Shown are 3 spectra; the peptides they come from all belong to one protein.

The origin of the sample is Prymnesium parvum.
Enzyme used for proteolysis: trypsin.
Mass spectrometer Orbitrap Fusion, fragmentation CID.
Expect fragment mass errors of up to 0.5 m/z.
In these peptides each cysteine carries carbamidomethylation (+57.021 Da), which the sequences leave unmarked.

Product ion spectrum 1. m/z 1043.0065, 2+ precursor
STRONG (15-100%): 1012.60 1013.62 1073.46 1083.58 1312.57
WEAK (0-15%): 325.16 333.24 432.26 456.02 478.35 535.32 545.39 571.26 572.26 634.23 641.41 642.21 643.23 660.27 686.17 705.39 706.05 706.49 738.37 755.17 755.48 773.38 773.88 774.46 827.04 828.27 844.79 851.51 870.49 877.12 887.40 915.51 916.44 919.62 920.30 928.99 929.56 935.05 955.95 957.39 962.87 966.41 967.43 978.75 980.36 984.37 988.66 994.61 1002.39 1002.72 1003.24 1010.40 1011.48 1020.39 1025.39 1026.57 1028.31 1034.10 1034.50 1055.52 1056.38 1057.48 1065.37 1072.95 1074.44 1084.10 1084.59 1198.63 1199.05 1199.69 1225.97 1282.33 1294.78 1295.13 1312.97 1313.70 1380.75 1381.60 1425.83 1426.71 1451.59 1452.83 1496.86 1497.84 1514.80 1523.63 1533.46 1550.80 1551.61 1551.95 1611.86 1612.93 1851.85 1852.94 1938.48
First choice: EVGGMDALNDAPPLAVSDVSK
Match confidence: confident
Also possible: -
Annotated peaks: b4-18 at 325.16 | y3 at 333.24 | y5 at 535.32 | b6-18 at 571.26 | b6-18 isotope at 572.26 | y6 at 634.23 | b7-18 at 642.21 | b7-18 isotope at 643.23 | b7 at 660.27 | y7 at 705.39 | b8-18 at 755.48 | b8 at 773.38 | b9 at 887.40 | y9 at 915.51 | y9 isotope at 916.44 | y19^2+ at 928.99 | b10-18 at 984.37 | b10 at 1002.39 | y10 at 1012.60 | y10 isotope at 1013.62 | precursor-18^2+ at 1034.10 | b11-18 at 1055.52 | b11-18 isotope at 1056.38 | b11 at 1073.46 | b11 isotope at 1074.44 | y11 at 1083.58 | y12 at 1198.63 | y13 at 1312.57 | y14 at 1425.83 | y14 isotope at 1426.71 | b15 at 1451.59 | y15 at 1496.86 | b16 at 1550.80 | b16 isotope at 1551.61 | y16 at 1611.86 | y16 isotope at 1612.93 | b19 at 1851.85 | b19 isotope at 1852.94

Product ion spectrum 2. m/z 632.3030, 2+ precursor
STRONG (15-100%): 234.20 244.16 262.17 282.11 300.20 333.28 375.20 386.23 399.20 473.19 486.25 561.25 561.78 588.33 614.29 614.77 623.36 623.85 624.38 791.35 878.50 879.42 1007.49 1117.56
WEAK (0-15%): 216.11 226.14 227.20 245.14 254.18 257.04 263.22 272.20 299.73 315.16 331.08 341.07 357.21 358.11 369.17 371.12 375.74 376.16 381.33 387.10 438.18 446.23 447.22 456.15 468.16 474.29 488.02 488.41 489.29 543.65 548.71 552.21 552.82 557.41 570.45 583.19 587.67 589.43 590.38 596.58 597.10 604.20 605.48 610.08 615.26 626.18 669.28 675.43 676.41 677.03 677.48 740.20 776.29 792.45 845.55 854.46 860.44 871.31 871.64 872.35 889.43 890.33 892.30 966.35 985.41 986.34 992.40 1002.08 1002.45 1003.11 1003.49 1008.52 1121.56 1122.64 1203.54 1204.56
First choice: AANESDSTILDK
Match confidence: confident
Also possible: -
Annotated peaks: y2-18 at 244.16 | y2 at 262.17 | y3-18 at 357.21 | b4-17 at 369.17 | y3 at 375.20 | b4 at 386.23 | b4 isotope at 387.10 | b5-17 at 456.15 | b5 at 473.19 | b5 isotope at 474.29 | y4 at 488.41 | y10^2+ at 561.25 | b6 at 588.33 | precursor-18^2+ at 623.36 | b7 at 675.43 | y6 at 676.41 | b8 at 776.29 | y7 at 791.35 | y7 isotope at 792.45 | y8-18 at 860.44 | b9-18 at 871.31 | y8 at 878.50 | y8 isotope at 879.42 | b9 at 889.43 | b9 isotope at 890.33 | b10-17 at 985.41 | b10-17 isotope at 986.34 | b10 at 1002.45 | y9 at 1007.49 | y9 isotope at 1008.52 | b11 at 1117.56 | y10 at 1121.56 | y10 isotope at 1122.64

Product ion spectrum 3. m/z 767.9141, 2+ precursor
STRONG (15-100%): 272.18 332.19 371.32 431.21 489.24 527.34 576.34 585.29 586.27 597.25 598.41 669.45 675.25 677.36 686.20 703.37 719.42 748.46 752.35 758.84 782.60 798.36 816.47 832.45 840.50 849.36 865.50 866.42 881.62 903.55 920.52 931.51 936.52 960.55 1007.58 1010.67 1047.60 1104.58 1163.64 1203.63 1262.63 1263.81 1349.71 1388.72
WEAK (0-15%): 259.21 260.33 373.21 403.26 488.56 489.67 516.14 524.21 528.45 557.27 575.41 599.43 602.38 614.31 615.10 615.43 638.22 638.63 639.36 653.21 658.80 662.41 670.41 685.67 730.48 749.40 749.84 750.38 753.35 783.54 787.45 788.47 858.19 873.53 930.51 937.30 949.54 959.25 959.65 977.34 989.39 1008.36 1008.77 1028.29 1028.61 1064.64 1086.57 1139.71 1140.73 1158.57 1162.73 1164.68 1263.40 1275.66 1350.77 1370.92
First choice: AFLVGSGALGCELIK
Match confidence: confident
Also possible: -
Annotated peaks: y2 at 260.33 | b3 at 332.19 | y3 at 373.21 | a4 at 403.26 | b4 at 431.21 | b6-18 at 557.27 | b6 at 575.41 | y12^2+ at 602.38 | b7-18 at 614.31 | y5 at 662.41 | b8 at 703.37 | y6 at 719.42 | precursor-18^2+ at 758.84 | b9-18 at 798.36 | b9 at 816.47 | y7 at 832.45 | b10 at 873.53 | y8 at 903.55 | y9 at 960.55 | y10 at 1047.60 | y11-18 at 1086.57 | y11 at 1104.58 | b12 at 1162.73 | y12 at 1203.63 | b13 at 1275.66 | b14 at 1388.72

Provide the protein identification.
E1 ubiquitin-activating enzyme (AB1Y20_007179, A0AB34IWQ4).

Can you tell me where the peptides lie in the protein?
EVGGMDALNDAPPLAVSDVSK (218-238), AFLVGSGALGCELIK (470-484), AANESDSTILDK (677-688).

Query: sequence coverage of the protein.
48 of 1103 residues, which is 4%.